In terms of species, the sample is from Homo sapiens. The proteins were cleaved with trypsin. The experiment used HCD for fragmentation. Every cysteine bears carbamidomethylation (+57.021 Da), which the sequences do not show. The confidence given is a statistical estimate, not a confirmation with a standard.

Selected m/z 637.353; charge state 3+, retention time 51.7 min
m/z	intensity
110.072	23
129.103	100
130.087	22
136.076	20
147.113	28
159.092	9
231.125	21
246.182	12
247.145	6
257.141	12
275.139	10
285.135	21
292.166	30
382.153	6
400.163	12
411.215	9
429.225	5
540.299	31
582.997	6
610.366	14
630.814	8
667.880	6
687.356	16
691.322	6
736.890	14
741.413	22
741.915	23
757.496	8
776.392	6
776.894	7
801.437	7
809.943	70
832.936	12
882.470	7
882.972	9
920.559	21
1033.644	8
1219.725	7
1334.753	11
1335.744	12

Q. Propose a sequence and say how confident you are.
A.
- YKHFDWLYERLLVK, very strong

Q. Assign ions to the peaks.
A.
  129.10 y1-H2O
  809.94 y12++
  540.30 y12+++
  292.17 b2
  147.11 y1
  741.92 y11++ 13C
  110.07 H immonium
  741.41 y11++
  130.09 y1-NH3
  920.56 y7
  285.14 int(HF)
  136.08 Y immonium
  610.37 y9++
  246.18 y2
  400.16 int(HFD)
  832.94 b12++
  257.14 int(HF-CO)
  1334.75 y10
  275.14 b2-NH3
  411.22 b3-H2O
  882.97 b13++ 13C
  159.09 W immonium
  757.50 y6
  1033.64 y8
  882.47 b13++
  1219.73 y9
  801.44 y12-NH3++
  776.89 b11++ 13C
  776.39 b11++
  691.32 b5
  583.00 y13+++
  667.88 y10++
  429.23 b3